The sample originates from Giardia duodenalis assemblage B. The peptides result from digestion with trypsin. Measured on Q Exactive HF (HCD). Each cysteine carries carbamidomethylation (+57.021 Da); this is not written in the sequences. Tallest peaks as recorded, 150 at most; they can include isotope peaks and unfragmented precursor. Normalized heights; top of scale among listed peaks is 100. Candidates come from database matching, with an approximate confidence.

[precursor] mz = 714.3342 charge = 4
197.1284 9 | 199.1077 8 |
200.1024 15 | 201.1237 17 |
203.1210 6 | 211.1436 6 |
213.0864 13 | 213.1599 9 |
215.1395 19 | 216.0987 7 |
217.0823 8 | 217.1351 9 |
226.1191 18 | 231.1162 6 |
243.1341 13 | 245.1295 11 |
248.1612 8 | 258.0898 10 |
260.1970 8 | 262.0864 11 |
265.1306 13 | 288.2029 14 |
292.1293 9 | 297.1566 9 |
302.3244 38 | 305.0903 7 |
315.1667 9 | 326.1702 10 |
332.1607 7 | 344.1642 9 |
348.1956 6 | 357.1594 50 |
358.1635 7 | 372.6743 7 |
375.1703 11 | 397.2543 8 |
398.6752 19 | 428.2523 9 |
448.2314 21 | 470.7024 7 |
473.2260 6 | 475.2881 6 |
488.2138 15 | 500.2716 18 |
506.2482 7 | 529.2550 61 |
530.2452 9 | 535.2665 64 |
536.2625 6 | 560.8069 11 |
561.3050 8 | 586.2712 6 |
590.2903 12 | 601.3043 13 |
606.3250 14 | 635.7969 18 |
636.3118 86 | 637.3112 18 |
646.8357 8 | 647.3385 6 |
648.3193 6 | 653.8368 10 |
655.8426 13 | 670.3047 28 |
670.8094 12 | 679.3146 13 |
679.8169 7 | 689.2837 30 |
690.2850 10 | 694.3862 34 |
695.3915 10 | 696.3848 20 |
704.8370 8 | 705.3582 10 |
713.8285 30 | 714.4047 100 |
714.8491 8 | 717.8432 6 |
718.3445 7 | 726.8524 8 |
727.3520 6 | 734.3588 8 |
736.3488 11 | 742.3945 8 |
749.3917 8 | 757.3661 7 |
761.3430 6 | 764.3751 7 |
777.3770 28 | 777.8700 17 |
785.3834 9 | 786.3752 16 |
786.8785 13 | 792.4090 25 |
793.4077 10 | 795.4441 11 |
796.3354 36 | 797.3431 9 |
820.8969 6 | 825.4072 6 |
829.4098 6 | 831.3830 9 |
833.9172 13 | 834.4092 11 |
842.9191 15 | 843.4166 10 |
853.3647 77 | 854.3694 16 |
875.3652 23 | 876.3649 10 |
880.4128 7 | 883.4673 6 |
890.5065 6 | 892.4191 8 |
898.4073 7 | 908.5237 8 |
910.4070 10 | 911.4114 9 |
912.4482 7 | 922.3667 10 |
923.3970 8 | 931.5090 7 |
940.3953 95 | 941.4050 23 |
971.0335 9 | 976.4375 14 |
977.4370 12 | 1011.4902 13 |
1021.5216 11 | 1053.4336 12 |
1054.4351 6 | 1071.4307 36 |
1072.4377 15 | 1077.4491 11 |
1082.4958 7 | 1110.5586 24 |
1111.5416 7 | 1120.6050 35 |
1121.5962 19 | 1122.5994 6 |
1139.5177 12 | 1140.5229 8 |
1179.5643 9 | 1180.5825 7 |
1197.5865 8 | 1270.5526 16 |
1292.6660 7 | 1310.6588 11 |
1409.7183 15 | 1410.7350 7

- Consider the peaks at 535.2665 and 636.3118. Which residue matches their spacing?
  Measured gap 101.0453 versus residue mass 101.0477: a match to threonine (T).

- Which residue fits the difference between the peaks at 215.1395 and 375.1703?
  The difference is 160.0308, which corresponds to cysteine (C) with carbamidomethylation, residue mass 160.0306.

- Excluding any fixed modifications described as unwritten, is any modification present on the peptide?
  Modifications to report: none.

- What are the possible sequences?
  #1 LTCPTYGDLNHLVSLVMSGCTSCLR (prob. 90%)

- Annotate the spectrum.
  b2-H2O+ = 197.1284; b2+ = 215.1395; y2+ = 288.2029; internal-SGC = 305.0903; b3-H2O+ = 357.1594; b3-H2O+ isotope = 358.1635; b3+ = 375.1703; y6++ = 398.6752; y3+ = 448.2314; y8++ = 470.7024; y4+ = 535.2665; y5+ = 636.3118; y5+ isotope = 637.3112; b13-NH3++ = 734.3588; b14-H2O++ = 777.3770; b14++ = 786.3752; b14++ isotope = 786.8785; y6+ = 796.3354; y6+ isotope = 797.3431; b15-H2O++ = 833.9172; b15++ = 842.9191; b15++ isotope = 843.4166; y7+ = 853.3647; y7+ isotope = 854.3694; y8+ = 940.3953; y8+ isotope = 941.4050; y9-H2O+ = 1053.4336; y9-H2O+ isotope = 1054.4351; y9+ = 1071.4307; y9+ isotope = 1072.4377

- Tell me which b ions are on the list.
  b2, b3, b14 and b15.

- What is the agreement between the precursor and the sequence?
  The expected m/z is 714.3393, making the error -7.2 ppm.

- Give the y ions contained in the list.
  y2, y3, y4, y5, y6, y7, y8 and y9.

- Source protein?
  Tubulin beta chain (QR46_4886, A0A132NM57), residues 217 to 241.